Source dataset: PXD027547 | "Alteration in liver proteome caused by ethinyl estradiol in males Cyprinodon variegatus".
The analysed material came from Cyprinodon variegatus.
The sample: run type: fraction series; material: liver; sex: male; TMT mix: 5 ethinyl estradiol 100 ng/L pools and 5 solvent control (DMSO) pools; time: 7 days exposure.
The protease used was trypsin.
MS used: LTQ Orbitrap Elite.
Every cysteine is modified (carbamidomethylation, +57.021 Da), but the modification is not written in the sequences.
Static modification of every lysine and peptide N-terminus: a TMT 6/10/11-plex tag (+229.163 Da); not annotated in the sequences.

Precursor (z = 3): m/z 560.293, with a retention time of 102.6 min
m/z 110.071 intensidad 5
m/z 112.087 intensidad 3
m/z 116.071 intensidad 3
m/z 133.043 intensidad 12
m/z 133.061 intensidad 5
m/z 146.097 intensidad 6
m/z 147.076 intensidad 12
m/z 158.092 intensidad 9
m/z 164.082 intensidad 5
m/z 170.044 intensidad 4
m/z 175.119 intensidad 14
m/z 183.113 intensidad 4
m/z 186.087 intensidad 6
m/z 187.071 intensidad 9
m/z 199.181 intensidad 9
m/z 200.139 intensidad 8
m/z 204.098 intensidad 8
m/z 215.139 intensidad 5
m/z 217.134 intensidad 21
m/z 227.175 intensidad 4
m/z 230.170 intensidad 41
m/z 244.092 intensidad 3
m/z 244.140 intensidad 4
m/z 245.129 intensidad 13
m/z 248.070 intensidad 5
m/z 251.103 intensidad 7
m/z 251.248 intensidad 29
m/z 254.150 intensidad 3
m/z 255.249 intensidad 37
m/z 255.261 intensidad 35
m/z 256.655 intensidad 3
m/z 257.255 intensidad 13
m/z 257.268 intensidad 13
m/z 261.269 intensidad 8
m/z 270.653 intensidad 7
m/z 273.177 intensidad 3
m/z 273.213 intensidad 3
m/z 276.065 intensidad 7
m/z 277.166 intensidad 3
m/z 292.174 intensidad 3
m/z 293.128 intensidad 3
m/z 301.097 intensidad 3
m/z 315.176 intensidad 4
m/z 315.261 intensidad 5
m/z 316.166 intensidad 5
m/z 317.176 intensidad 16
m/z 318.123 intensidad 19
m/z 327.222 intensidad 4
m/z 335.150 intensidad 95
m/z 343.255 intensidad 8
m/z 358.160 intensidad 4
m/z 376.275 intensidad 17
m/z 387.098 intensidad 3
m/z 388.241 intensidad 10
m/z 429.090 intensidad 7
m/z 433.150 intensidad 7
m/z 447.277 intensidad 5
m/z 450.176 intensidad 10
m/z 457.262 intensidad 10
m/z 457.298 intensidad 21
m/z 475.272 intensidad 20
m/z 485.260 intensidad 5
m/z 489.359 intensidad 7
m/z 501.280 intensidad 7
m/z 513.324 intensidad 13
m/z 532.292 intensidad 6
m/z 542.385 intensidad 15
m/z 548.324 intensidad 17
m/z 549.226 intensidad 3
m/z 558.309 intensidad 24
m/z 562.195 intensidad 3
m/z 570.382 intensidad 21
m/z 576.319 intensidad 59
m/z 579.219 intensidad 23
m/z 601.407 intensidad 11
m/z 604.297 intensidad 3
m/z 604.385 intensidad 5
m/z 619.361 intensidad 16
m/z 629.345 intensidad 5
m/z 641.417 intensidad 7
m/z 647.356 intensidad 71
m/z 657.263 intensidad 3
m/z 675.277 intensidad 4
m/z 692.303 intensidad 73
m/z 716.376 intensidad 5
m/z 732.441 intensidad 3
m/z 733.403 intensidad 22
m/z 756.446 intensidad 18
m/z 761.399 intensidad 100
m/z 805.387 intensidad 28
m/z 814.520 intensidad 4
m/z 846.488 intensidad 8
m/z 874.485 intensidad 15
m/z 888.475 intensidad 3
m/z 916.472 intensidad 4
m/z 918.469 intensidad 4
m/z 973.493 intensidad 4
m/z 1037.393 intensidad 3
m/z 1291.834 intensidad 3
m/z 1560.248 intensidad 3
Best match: ASSTANLILEDCR
ID confidence: 99%
Modifications: only the fixed ones
Formula: C66[13C]4H120N19[15N]O25S
Share of listed intensity explained: 59%
Bonds covered: 11 of 12
Neutral mass: 1677.857 Da
Fragment assignments: {"175.119": "y1", "335.150": "y2", "450.176": "y3", "579.219": "y4", "692.303": "y5", "805.387": "y6", "918.469": "y7", "388.241": "b2", "475.272": "b3", "576.319": "b4", "647.356": "b5", "761.399": "b6", "874.485": "b7", "158.092": "y1-NH3", "318.123": "y2-NH3", "433.150": "y3-NH3", "562.195": "y4-NH3", "675.277": "y5-NH3", "457.262": "b3-H2O", "558.309": "b4-H2O", "629.345": "b5-H2O", "273.213": "a1", "447.277": "a3", "548.324": "a4", "619.361": "a5", "733.403": "a6", "846.488": "a7", "186.087": "internal AN", "199.181": "internal LI-CO", "227.175": "internal LI", "248.070": "internal DC-CO", "276.065": "internal DC", "358.160": "internal LED", "112.087": "immonium R-NH3", "133.043": "immonium C(cam)", "230.170": "intact tag"}